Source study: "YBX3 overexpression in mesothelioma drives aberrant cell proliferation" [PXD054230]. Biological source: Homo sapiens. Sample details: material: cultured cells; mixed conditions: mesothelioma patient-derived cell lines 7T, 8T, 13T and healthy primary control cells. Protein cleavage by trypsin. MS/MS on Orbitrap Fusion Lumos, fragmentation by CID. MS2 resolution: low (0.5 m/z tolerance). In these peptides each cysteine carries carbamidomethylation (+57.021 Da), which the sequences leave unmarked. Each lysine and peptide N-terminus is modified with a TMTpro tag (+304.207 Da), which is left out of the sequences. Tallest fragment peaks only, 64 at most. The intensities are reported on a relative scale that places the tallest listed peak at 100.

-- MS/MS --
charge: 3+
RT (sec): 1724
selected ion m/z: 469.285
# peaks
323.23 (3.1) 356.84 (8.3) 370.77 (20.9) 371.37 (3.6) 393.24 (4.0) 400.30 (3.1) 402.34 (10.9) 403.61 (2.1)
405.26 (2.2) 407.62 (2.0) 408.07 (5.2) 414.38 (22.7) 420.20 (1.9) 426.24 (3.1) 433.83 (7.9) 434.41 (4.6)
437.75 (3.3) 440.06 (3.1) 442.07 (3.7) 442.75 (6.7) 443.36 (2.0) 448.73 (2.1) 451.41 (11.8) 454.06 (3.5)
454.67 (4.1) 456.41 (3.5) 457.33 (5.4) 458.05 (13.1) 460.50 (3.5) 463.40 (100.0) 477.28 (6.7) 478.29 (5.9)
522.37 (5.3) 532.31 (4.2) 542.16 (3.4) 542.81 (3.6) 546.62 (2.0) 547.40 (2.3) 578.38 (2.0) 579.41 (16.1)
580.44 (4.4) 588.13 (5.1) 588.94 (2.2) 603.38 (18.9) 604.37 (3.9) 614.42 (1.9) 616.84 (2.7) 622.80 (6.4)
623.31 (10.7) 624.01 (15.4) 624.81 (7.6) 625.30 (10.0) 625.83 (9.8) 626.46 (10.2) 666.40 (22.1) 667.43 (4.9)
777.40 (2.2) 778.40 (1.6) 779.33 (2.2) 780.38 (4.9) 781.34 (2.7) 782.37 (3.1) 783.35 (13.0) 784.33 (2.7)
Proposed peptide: QVAHSGAK (confident, 99%)
Modified residues: only the fixed ones; Chemical formula: C49[13C]14H106N14[15N]4O17; Explained intensity: 51%; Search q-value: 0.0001; From protein: Protein O-GlcNAcase (OGA, O60502); Protein positions: 401-408; Organism: Homo sapiens; Neutral mass: 1404.833 Da
Fragment ions: 370.77 b4^2, 402.34 y5^2, 414.38 b5^2, 437.75 y6^2, 451.41 y1, 463.40 p-H2O^3, 522.37 y2, 532.31 b2, 579.41 y3, 580.44 y3+i, 603.38 b3, 604.37 b3+i, 666.40 y4, 667.43 y4+i